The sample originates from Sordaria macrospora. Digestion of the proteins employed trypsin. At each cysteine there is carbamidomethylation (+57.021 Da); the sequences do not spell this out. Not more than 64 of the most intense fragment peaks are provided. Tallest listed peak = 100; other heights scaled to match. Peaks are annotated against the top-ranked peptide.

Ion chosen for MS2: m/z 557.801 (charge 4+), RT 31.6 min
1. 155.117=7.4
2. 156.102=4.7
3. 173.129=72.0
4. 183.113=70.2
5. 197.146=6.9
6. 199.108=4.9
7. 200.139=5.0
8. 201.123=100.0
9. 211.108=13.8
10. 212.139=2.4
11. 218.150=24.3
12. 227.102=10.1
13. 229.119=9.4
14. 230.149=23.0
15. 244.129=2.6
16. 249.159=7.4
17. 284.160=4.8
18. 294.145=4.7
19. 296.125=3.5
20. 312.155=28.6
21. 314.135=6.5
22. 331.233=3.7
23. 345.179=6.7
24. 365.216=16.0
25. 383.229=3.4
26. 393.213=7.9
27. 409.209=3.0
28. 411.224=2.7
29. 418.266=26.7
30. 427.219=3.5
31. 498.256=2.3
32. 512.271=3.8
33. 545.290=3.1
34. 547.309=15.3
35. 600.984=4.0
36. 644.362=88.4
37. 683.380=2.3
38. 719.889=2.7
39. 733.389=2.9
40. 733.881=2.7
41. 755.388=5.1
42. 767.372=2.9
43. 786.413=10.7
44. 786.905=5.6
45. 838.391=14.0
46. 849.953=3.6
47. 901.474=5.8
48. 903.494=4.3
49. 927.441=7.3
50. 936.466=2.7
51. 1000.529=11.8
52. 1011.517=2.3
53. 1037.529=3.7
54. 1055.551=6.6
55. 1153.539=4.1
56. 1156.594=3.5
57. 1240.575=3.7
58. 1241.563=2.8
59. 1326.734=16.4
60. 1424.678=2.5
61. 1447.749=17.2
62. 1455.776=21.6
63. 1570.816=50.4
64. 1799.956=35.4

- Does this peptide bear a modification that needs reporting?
  No reportable modification.

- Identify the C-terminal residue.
  Residue: lysine (K).

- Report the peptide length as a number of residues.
  It contains 21 residues.

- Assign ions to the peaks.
  218.150,y2
331.233,y3
418.266,y4
547.309,y5
644.362,y6
1000.529,y10
1326.734,y13
1455.776,y14
1570.816,y15
849.953,y16++
1799.956,y17
229.119,b2
200.139,y2-H2O
719.889,y14-NH3++
211.108,b2-H2O
312.155,b3-H2O
411.224,b4-H2O
512.271,b5-H2O
755.388,b7-H2O
733.389,b14-H2O++
733.881,b14-NH3++
201.123,a2
199.108,int. TP
212.139,int. TK-H2O
227.102,int. PE
230.149,int. TK
244.129,int. KD
296.125,int. PES-H2O
314.135,int. PES
345.179,int. TKD
427.219,int. PESL
498.256,int. PESLA

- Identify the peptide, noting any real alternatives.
  EVTVTKDEGIRPGTTPESLAK
Confidence: very strong, 99%

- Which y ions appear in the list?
  y2, y3, y4, y5, y6, y10, y13, y14, y15, y16 and y17.